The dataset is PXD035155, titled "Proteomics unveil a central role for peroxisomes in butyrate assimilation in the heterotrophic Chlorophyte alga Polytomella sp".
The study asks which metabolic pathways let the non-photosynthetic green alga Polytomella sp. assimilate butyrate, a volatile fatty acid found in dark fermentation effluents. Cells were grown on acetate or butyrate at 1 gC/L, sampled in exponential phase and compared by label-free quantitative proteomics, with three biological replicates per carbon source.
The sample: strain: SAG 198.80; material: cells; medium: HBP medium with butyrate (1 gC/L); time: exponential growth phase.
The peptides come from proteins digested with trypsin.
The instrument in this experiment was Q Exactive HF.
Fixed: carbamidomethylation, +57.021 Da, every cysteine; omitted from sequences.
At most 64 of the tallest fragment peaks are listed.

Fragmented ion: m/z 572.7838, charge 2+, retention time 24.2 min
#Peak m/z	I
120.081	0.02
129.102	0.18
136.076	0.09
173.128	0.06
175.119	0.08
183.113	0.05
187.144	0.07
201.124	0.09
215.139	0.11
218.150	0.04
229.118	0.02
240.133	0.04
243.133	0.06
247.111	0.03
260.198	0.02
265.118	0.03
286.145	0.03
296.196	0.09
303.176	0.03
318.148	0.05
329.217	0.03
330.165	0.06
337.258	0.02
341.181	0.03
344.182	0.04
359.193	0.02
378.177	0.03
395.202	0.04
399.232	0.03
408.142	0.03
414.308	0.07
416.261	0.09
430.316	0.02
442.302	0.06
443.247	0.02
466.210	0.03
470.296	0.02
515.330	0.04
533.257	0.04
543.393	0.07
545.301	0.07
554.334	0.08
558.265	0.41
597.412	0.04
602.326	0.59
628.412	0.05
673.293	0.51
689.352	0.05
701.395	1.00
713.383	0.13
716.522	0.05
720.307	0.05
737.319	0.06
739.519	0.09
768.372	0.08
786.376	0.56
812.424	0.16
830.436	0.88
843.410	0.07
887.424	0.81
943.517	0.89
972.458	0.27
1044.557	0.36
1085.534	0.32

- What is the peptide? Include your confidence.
    GSITLDYYGR (99%)

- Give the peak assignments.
  175.119 → y1
395.202 → y3
558.265 → y4
673.293 → y5
786.376 → y6
887.424 → y7
359.193 → b4
378.177 → y3-NH3
768.372 → y6-H2O
240.133 → b3-H2O
341.181 → b4-H2O
330.165 → int. TLD
443.247 → int. ITLD
136.076 → immonium Y

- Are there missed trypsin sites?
  No missed cleavages.

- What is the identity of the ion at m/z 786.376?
  m/z 786.376, ion y6, the last 6 residues (LDYYGR), charge 1+.

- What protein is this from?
  Alpha,alpha-trehalose-phosphate synthase (UDP-forming) (PPAR00522_LOCUS19753, A0A7S0VJU0, Polytomella parva), residues 277 to 286 (shared; other genes: 1).